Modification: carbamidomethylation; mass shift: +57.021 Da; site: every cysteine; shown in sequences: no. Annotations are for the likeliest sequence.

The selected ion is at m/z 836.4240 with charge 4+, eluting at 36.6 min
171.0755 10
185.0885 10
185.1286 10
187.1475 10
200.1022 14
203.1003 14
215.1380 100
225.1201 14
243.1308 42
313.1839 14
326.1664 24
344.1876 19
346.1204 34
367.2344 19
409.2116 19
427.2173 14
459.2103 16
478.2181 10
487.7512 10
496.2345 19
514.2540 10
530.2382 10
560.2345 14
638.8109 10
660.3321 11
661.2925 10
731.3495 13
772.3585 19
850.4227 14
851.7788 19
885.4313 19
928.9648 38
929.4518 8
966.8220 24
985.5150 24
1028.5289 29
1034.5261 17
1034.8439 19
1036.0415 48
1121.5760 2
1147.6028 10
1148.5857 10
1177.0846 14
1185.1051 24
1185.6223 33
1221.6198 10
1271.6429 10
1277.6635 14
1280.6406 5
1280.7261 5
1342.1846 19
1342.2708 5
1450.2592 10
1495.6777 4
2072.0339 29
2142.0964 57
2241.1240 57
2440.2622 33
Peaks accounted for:
mz,ion
1034.5261,y10
1147.6028,y11
885.4313,y17(2+)
928.9648,y18(2+)
985.5150,y19(2+)
1036.0415,y20(2+)
2142.0964,y21
2241.1240,y22
1185.1051,y23(2+)
2440.2622,y24
851.7788,y25(3+)
966.8220,y28(3+)
243.1308,b2
344.1876,b3
661.2925,b6
225.1201,b2-18
326.1664,b3-18
427.2173,b4-18
514.2540,b5-18
215.1380,a2
185.1286,internal-IA
200.1022,internal-AQ
459.2103,internal-SEEI
Candidate: EITTSEEIAQVATISANGDKHIGDLLASAMEK (very likely, 90%)
Monoisotopic mass: 3341.6661 Da
Error: +0.2 ppm
Matched intensity: 57%
Cleavages seen: 15 of 31
Precursor neutral mass: 3341.667 Da
Order not fixed by the main ion series: E1-I2, S5-E6, A16-H21, G23-K32

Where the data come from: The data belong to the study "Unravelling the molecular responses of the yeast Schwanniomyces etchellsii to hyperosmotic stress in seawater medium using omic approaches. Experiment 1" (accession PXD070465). The sample: organism: Schwanniomyces etchellsii; strain: CECT 11406; material: yeast cells. Peptides were produced with trypsin as the protease. MS/MS acquired on TripleTOF 6600+.